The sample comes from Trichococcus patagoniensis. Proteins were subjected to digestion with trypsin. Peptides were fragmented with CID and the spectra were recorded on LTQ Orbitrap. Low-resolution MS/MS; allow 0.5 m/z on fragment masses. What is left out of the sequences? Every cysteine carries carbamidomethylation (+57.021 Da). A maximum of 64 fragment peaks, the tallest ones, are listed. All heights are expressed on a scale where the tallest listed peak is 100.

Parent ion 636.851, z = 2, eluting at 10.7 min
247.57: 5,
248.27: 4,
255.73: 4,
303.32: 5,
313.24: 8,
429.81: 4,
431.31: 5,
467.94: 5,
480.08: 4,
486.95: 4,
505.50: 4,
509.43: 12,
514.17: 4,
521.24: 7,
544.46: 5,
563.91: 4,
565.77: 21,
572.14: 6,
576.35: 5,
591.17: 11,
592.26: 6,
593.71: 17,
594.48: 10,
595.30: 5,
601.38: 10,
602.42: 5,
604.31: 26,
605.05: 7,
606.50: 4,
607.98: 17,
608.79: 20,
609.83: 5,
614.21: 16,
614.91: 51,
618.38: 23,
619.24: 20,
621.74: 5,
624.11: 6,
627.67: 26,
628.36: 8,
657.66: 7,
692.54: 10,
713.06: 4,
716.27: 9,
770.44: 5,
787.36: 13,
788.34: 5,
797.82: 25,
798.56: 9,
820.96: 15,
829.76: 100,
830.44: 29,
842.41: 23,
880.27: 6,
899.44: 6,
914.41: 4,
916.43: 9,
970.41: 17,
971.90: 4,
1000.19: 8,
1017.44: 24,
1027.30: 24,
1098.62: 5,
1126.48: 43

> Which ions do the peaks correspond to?
y4 431.31, y9(2+) 509.43, y10(2+) 565.77, y11(2+) 601.38, precursor-18(2+) 627.67, y6 716.27, y7 787.36, y7+i 788.34, b8 842.41, y8-17 899.44, y8 916.43, b9 970.41, y9 1017.44, b10 1027.30, b11 1126.48

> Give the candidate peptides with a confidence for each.
  AAITEAREQGVK, probability 99%

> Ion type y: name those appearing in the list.
y4, y6, y7, y8, y9, y10 and y11.

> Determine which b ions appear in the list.
b8, b9, b10 and b11.